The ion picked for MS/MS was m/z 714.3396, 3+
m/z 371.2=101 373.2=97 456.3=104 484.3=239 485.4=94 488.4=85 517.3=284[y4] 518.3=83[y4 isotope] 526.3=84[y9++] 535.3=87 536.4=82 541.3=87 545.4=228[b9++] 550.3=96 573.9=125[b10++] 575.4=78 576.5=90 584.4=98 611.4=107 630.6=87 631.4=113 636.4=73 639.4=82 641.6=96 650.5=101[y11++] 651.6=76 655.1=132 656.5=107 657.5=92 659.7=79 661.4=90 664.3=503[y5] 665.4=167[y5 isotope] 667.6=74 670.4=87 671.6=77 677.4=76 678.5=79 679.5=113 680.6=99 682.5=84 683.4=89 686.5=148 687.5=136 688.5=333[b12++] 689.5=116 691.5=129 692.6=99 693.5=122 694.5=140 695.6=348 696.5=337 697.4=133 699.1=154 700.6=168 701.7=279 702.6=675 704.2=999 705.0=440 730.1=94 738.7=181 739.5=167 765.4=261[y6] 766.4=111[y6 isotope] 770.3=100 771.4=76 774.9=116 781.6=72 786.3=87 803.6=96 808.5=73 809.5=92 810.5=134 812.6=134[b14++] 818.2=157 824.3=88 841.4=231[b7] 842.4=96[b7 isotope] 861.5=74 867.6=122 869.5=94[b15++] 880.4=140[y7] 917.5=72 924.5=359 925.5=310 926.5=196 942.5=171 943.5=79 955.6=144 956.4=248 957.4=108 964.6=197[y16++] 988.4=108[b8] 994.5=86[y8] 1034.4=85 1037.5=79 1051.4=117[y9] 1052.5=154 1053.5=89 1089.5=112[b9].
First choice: VLERPMDFTGNDTFNLDR at M+1 (0.90)
PTMs: none
Calculated monoisotopic mass: 2139.0055 Da
Share of listed intensity explained: 24%
Backbone bonds with an ion: 10 of 17
Neutral mass: 2139.997 Da (M+1 peak)

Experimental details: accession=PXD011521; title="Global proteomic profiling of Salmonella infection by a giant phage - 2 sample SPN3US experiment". The proteins underwent trypsin digestion. Data acquired on LTQ Orbitrap Velos. Low-resolution MS/MS; allow 0.5 m/z on fragment masses.